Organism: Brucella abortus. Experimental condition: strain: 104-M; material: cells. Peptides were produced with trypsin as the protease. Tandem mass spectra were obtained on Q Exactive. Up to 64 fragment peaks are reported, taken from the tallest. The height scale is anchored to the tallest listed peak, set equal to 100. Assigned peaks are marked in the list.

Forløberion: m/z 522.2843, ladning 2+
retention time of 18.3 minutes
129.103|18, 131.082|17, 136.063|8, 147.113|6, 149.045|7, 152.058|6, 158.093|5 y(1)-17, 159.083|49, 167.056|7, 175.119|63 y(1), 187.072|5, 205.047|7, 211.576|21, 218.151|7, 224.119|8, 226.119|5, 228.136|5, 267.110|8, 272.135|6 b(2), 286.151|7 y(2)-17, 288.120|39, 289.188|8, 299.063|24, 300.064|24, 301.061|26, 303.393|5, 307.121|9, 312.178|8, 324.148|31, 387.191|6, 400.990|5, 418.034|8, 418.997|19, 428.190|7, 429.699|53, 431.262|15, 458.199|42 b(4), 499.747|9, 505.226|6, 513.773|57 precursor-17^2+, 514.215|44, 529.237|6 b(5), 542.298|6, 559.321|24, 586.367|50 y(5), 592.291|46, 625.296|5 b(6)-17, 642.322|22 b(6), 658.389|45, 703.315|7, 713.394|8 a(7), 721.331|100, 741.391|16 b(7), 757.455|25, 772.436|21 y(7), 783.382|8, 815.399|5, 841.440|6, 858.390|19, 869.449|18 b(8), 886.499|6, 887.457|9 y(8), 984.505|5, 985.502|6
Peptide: RDADALVQR
Assignment confidence: 0.99
Elemental formula: C42H74N16O15 | Theoretical neutral mass: 1042.5520 Da | Precursor error: +2.0 ppm | Share of listed intensity explained: 29% | Protein: Phage-related protein (BruAb1_1862, Q57B10) | Protein's organism: Brucella abortus